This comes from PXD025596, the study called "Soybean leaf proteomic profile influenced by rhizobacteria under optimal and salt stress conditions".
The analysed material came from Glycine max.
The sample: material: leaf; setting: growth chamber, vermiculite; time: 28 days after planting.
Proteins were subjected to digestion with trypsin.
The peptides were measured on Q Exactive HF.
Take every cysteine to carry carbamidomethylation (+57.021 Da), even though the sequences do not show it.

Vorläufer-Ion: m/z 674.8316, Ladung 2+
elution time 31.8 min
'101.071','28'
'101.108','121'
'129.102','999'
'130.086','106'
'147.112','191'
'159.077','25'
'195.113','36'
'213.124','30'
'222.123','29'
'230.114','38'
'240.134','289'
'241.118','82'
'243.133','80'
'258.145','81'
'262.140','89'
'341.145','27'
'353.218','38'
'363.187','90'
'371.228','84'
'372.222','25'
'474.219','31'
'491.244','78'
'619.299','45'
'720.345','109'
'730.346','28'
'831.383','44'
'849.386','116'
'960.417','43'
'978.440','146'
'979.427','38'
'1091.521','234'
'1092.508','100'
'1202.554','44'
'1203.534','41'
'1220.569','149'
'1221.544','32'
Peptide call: KEIEETQQTDK
P(correct): 99%
Formula: C55H93N15O24
Monoisotopic mass: 1347.6518 Da
Precursor error: -2.3 ppm
Bonds covered: 10 of 10
Precursor neutral mass: 1347.649 Da
Annotation: 101.071 is immonium Q, 101.108 is a1, 129.102 is y1-H2O, 130.086 is y1-NH3, 147.112 is y1, 230.114 is int(TQ), 240.134 is b2-H2O, 241.118 is b2-NH3, 243.133 is int(EI), 258.145 is b2, 262.140 is y2, 353.218 is b3-H2O, 363.187 is y3, 371.228 is b3, 474.219 is y4-NH3, 491.244 is y4, 619.299 is y5, 720.345 is y6, 831.383 is y7-H2O, 849.386 is y7, 960.417 is y8-H2O, 978.440 is y8, 1091.521 is y9, 1202.554 is b10, 1203.534 is y10-NH3, 1220.569 is y10